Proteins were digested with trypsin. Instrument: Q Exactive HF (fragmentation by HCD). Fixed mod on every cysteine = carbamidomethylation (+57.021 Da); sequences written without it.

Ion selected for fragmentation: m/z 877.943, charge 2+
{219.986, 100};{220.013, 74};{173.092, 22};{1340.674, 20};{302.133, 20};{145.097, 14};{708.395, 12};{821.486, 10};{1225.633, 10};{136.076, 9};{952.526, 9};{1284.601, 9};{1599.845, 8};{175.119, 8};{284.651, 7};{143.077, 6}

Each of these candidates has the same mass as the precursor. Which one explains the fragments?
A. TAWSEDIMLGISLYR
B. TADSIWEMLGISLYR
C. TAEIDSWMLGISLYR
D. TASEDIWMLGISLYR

It's C: TAEIDSWMLGISLYR.

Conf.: 99%
Peak annotations:
mz,ion
136.076,Y immonium
145.097,a2
173.092,b2
175.119,y1
302.133,b3
708.395,y6
821.486,y7
952.526,y8
1225.633,y10
1340.674,y11